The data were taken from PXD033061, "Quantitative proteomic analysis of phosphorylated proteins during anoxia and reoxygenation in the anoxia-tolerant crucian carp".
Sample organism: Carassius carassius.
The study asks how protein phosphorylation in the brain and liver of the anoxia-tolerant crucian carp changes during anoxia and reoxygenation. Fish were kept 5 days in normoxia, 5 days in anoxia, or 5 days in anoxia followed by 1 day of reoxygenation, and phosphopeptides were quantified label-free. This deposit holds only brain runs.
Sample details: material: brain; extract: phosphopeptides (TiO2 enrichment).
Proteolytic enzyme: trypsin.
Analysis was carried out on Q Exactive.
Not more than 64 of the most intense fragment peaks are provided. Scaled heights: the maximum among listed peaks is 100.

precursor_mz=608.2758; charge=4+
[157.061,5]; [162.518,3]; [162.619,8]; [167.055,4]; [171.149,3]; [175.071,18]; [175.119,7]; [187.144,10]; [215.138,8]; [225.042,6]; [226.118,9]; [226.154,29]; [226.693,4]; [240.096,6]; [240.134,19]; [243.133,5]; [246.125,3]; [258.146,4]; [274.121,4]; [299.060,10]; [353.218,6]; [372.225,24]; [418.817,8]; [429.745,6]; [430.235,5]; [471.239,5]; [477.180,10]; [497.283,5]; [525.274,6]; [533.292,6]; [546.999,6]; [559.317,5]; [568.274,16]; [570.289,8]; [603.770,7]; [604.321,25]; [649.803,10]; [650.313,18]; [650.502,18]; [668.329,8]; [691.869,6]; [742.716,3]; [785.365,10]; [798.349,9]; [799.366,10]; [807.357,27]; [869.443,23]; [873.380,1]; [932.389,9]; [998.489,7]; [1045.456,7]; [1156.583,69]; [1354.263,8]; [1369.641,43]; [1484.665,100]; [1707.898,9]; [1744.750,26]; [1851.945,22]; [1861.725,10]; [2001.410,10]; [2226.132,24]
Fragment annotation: 1484.665 is y12, 1369.641 is y11, 807.357 is y13(2+), 1744.750 is y14, 604.321 is y5, 869.443 is y7, 240.134 is b2-H2O, 568.274 is y9(2+), 649.803 is y10(2+), 799.366 is b7-H2O, 798.349 is y13-H2O(2+), 668.329 is b6-H2O, 215.138 is internal LE-CO, 998.489 is y8, 175.119 is y1, 603.770 is precursor-H2O(4+), 353.218 is b3-H2O, 533.292 is y4, 243.133 is internal LE, 258.146 is b2
Possible identities:
#1 EKLEGEMEDAYHEHQANMLR (0.99)
PTMs: none | Monoisotopic mass: 2429.0740 Da